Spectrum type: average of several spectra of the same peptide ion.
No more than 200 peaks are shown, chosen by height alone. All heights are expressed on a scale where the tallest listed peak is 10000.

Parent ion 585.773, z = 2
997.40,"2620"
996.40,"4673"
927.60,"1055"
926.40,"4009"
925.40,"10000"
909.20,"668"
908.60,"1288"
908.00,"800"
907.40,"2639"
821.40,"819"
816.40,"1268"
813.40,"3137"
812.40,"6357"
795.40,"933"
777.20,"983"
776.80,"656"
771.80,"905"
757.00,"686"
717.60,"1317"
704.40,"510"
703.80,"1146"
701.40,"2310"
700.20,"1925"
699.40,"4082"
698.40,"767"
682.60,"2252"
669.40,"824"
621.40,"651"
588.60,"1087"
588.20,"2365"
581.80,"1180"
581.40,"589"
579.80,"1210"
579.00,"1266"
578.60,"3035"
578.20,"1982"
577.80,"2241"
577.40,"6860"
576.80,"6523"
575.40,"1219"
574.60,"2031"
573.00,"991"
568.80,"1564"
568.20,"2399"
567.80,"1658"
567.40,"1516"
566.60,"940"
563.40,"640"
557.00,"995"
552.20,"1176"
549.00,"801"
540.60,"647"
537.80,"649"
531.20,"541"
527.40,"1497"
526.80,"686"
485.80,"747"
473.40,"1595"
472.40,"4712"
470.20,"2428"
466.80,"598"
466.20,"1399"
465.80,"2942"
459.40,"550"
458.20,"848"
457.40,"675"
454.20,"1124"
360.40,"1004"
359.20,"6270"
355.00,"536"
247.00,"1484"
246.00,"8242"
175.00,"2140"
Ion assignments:
175.00: y1
246.00: y2
355.00: b4
359.20: y3
360.40: y3 13C
465.80: y9^2
470.20: b5
472.40: y4
473.40: y4 13C
576.80: parent-H2O^2
699.40: b7
701.40: y6
812.40: b8
813.40: b8 13C
816.40: y7
907.40: b9-H2O
925.40: b9
926.40: b9 13C
996.40: b10
997.40: b10 13C
What it could be:
  Q(-17.03)EGGDNDLLAR: 0.99
Formula: C47H75N15O20
Theoretical neutral mass: 1169.5313 Da
Explained intensity: 53%
Backbone bonds with an ion: 7 of 10

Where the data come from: Organism(s): Danio rerio. Fragmentation used: CID. Fragment masses are of low resolution, good to about 0.5 m/z.